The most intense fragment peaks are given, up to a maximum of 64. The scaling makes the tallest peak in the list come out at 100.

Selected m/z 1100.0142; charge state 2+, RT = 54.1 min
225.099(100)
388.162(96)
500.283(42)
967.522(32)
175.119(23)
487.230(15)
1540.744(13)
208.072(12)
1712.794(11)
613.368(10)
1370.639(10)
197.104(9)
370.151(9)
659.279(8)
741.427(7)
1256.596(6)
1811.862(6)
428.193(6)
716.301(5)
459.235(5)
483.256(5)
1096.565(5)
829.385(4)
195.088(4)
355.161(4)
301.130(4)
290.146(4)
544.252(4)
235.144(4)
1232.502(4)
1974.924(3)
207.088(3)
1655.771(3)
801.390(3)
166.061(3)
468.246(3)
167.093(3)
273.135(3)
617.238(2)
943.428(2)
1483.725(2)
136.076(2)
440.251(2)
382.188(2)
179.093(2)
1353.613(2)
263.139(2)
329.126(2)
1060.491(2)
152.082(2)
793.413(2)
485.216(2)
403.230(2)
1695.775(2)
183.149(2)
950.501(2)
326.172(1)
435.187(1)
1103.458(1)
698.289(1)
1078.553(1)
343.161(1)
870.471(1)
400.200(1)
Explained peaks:
- 175.119: y1 +R
- 290.146: y2 +D
- 403.230: y3 +I
- 500.283: y4 +P
- 613.368: y5 +L
- 741.427: y6 +Q
- 870.471: y7 +E
- 967.522: y8 +P
- 1096.565: y9 +E
- 1256.596: y10 +C(cam)
- 1370.639: y11 +N
- 1483.725: y12 +L
- 1540.744: y13 +G
- 1655.771: y14 +D
- 1712.794: y15 +G
- 1811.862: y16 +V
- 1974.924: y17 +Y
- 225.099: b2 +SH
- 388.162: b3 +Y
- 487.230: b4 +V
- 544.252: b5 +G
- 659.279: b6 +D
- 716.301: b7 +G
- 829.385: b8 +L
- 943.428: b9 +N
- 1103.458: b10 +C(cam)
- 1232.502: b11 +E
- 483.256: y4-NH3
- 950.501: y8-NH3
- 1078.553: y9-H2O
- 1353.613: y11-NH3
- 1695.775: y15-NH3
- 207.088: b2-H2O
- 370.151: b3-H2O
- 698.289: b7-H2O
- 197.104: a2
- 459.235: a4
- 801.390: a8
- 235.144: YV-CO internal
- 263.139: YV internal
- 273.135: HY-CO internal
- 301.130: HY internal
- 326.172: PID internal
- 343.161: GDGL internal
- 355.161: PEQ internal
- 400.200: HYV internal
- 435.187: YVGD internal
- 468.246: PEQL internal
- 136.076: imm Y
Top candidate: SHYVGDGLNC(cam)EPEQLPIDR
How sure: almost certain
Chemical formula: C93H143N27O33S
Explained intensity: 91%
Source protein: Stabilin-2 (STAB2, Q8WWQ8)
Species: Homo sapiens
Precursor neutral mass: 2198.014 Da
Residues whose order the peaks leave open: S1-H2

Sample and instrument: Origin (species): Homo sapiens. Experimental condition: clinical group: histologically normal; time: fetal; material: liver; extract: basic reversed-phase peptide fractionation; method: basic reversed-phase fractionation, LTQ Orbitrap Elite; fraction: 35. Proteolysis: trypsin. The spectra were recorded with HCD fragmentation.